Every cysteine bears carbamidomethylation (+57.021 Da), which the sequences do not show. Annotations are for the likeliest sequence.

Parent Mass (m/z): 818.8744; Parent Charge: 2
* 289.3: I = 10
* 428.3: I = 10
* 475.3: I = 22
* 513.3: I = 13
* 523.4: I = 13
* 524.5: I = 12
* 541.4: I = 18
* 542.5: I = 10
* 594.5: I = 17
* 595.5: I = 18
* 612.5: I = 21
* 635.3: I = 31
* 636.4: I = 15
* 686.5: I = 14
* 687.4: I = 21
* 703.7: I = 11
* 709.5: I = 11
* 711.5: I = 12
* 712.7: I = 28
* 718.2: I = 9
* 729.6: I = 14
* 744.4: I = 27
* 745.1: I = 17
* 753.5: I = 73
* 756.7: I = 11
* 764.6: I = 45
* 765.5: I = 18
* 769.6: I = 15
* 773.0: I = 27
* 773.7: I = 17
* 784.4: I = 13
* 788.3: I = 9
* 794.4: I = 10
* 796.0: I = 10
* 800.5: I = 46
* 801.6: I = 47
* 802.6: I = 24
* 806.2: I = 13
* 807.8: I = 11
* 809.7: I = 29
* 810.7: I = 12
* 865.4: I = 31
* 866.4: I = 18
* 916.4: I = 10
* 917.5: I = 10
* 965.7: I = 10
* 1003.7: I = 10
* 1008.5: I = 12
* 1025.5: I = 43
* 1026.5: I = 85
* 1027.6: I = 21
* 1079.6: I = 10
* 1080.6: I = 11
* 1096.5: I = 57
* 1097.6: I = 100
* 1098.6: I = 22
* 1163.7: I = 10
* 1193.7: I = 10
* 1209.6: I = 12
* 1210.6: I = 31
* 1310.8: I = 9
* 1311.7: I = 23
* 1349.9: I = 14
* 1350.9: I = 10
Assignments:
  289.3 y2
  428.3 b4
  475.3 y4
  513.3 y8^2 or a5
  523.4 b5-H2O
  541.4 b5
  594.5 b6-H2O
  595.5 b6-NH3
  612.5 b6
  635.3 y5
  636.4 y5 iso1
  764.6 y6
  765.5 y6 iso1
  769.6 y13^2
  865.4 y7
  866.4 y7 iso1
  1025.5 y8
  1096.5 y9
  1209.6 y10
Shortlist:
1. VNITLACTECGERN (99%)
PTMs: only the fixed ones | Chemical formula: C64H109N21O25S2 | Calculated mass: 1635.7345 Da | Precursor error: -0.1 ppm | Backbone bonds with an ion: 9 of 13 | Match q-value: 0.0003 | Residues whose order the peaks leave open: N2-T4, G11-E12, R13-N14

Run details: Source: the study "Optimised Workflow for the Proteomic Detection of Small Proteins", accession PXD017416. This sample is of Bacillus subtilis subsp. subtilis str. 168 origin. Conditions of this sample: strain: 168 trp+; material: cells (intracellular proteins); extract: Arg-C digest; method: LTQ Orbitrap Elite, CID. These are CID spectra. Fragment masses are of low resolution, good to about 0.5 m/z.